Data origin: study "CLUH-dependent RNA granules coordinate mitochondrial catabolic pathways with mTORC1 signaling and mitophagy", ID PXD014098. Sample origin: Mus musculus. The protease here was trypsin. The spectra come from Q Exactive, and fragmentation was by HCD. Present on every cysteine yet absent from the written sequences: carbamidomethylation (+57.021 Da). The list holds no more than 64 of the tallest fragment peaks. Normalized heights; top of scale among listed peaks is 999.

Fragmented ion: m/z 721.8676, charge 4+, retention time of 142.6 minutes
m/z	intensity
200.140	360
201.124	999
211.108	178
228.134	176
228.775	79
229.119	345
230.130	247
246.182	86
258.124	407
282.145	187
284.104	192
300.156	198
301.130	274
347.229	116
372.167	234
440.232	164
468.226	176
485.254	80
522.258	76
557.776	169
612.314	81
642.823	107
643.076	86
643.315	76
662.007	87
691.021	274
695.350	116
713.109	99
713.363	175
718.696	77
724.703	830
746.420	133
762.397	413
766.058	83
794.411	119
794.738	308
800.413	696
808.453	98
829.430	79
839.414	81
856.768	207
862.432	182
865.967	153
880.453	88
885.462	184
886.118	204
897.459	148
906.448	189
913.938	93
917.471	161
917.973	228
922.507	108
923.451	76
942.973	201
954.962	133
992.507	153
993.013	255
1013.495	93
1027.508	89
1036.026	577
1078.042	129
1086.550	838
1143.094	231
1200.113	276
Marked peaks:
y2 +VK: 246.182
y3 +T: 347.229
y6 +HYV: 746.420
y7 +C: 906.448
y8^2 +H: 522.258
y9^2 +A: 557.776
y15^2: 885.462
y16^2 +D: 942.973
y17^2 +V: 992.507
y17^3: 662.007
y18^2 +S: 1036.026
y18^3: 691.021
y19^2 +T: 1086.550
y19^3: 724.703
y20^2 +L: 1143.094
y20^3: 762.397
y21^2 +N: 1200.113
y21^3: 800.413
y22^3 +W: 862.432
y23^3 +A: 886.118
b2 +EV: 229.119
b3 +A: 300.156
b6 +WNL: 713.363
y18-NH3^2: 1027.508
y19-NH3^2: 1078.042
b2-H2O: 211.108
b3-H2O: 282.145
b4-H2O: 468.226
b6-H2O: 695.350
a2: 201.124
int NL-CO: 200.140
int NL: 228.134
int AW-CO: 230.130
int AW: 258.124
int WN: 301.130
int AWN: 372.167
int AWNL: 485.254
y17^2+i: 993.013
Proposed sequence: EVAWNLTSVDLVRASEAHCHYVTVK
Est. probability: 0.99
PTMs: only the fixed ones
Elemental formula: C127H198N36O39S
Calculated monoisotopic mass: 2883.4338 Da
Error: +2.6 ppm
Residues the ladder does not order: E1-V2, L11-E16, H20-V22, V24-K25